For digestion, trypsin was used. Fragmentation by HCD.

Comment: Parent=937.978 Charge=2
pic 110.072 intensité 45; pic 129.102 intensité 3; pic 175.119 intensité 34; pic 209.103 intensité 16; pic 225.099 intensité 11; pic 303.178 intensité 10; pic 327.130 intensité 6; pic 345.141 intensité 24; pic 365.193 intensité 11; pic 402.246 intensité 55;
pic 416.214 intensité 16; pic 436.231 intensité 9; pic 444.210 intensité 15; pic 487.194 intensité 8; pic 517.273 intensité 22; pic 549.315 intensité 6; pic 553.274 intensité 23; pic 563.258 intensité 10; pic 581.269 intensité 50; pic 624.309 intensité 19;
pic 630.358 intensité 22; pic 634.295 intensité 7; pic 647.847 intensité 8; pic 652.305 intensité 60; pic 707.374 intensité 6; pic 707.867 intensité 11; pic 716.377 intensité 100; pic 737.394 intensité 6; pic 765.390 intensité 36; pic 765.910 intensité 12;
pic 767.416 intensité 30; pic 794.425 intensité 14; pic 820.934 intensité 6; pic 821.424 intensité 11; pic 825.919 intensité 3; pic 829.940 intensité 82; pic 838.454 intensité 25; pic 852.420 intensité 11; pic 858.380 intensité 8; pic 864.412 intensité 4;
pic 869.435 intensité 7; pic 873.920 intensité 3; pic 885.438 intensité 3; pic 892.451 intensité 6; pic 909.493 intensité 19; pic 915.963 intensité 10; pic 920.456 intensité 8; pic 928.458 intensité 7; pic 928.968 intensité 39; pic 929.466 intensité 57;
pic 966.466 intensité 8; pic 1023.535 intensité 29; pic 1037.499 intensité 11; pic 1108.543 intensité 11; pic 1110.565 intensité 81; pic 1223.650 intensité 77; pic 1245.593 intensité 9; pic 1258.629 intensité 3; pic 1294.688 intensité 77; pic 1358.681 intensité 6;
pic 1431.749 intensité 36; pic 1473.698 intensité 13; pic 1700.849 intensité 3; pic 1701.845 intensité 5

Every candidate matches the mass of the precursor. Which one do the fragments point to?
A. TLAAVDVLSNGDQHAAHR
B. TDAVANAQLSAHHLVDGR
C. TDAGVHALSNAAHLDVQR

Answer: C
Looking at matched b and y ions, we get 2 for A, 4 for B and 31 for C.

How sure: confident, 99%
Identified fragments: immonium H = 110.072 | y1 = 175.119 | internal HA = 209.103 | y2 = 303.178 | b4-H2O = 327.130 | b4 = 345.141 | internal AGVH = 365.193 | y3 = 402.246 | a5 = 416.214 | b5 = 444.210 | y4 = 517.273 | a6 = 553.274 | b6-H2O = 563.258 | b6 = 581.269 | a7 = 624.309 | y5 = 630.358 | b7-H2O = 634.295 | y12++ = 647.847 | b7 = 652.305 | y13-H2O++ = 707.374 | y13-NH3++ = 707.867 | y13++ = 716.377 | a8 = 737.394 | b8 = 765.390 | y14++ = 765.910 | y6 = 767.416 | y15++ = 794.425 | y16-H2O++ = 820.934 | y7-NH3 = 821.424 | y16++ = 829.940 | y7 = 838.454 | b9 = 852.420 | y8 = 909.493 | p-H2O++ = 928.968 | p-NH3++ = 929.466 | b10 = 966.466 | y9 = 1023.535 | b11 = 1037.499 | b12 = 1108.543 | y10 = 1110.565 | y11 = 1223.650 | b13 = 1245.593 | y12 = 1294.688 | b14 = 1358.681 | y13 = 1431.749 | b15 = 1473.698 | b17 = 1700.849 | b17 isotope = 1701.845